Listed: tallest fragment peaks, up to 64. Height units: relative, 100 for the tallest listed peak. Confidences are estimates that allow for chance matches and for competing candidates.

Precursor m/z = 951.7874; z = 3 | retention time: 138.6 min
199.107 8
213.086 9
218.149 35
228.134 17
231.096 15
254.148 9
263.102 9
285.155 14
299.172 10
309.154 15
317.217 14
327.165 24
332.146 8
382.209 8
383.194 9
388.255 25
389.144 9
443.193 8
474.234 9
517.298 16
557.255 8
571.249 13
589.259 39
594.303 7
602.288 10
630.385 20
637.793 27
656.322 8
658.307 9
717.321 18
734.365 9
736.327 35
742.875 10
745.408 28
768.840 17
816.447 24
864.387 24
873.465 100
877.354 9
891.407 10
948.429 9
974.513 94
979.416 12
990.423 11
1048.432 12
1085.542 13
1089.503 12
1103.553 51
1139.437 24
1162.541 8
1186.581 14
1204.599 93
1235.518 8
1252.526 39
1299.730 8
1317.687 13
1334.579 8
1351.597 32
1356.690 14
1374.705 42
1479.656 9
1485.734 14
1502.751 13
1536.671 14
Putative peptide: FDPTQFQDC(+57.02)IVQGLTETGADLEAVAK [99%]
PTMs: carbamidomethylation on C9 | Formula: C124H193N31O44S | Monoisotopic mass: 2852.3538 Da | Share of listed intensity explained: 84% | Bonds covered: 21 of 25 | Neutral mass: 2852.340 Da | Residues whose order the peaks leave open: F1-D2, P3-Q5, A25-K26
Peak identities:
199.107 8 internal PT
213.086 9 internal DP
218.149 35 y2
228.134 17 internal VQ
231.096 15 internal TE
254.148 9 n/a
263.102 9 b2
285.155 14 internal VQG
299.172 10 internal QGL
309.154 15 internal PTQ-H2O
317.217 14 y3
327.165 24 internal PTQ
332.146 8 internal TET
382.209 8 n/a
383.194 9 n/a
388.255 25 y4
389.144 9 n/a
443.193 8 b4-H2O
474.234 9 internal PTQF
517.298 16 y5
557.255 8 n/a
571.249 13 b5-H2O
589.259 39 b5
594.303 7 n/a
602.288 10 internal PTQFQ
630.385 20 y6
637.793 27 n/a
656.322 8 n/a
658.307 9 n/a
717.321 18 internal PTQFQD
734.365 9 n/a
736.327 35 b6
742.875 10 y15-H2O^2
745.408 28 y7
768.840 17 n/a
816.447 24 y8
864.387 24 b7
873.465 100 y9
877.354 9 n/a
891.407 10 n/a
948.429 9 n/a
974.513 94 y10
979.416 12 b8
990.423 11 n/a
1048.432 12 n/a
1085.542 13 y11-H2O
1089.503 12 n/a
1103.553 51 y11
1139.437 24 b9
1162.541 8 n/a
1186.581 14 y12-H2O
1204.599 93 y12
1235.518 8 n/a
1252.526 39 b10
1299.730 8 n/a
1317.687 13 y13
1334.579 8 b11-NH3
1351.597 32 b11
1356.690 14 y14-H2O
1374.705 42 y14
1479.656 9 b12
1485.734 14 y15-NH3
1502.751 13 y15
1536.671 14 b13

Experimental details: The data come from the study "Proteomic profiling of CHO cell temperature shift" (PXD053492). The specimen is from Cricetulus griseus. Sample conditions: strain: CHO-K1 (monoclonal antibody producing); material: cells; medium: SFM-II; treatment: temperature shift to 31 °C. Digestion of the proteins employed trypsin. Acquisition details: instrument Orbitrap Eclipse, fragmentation HCD.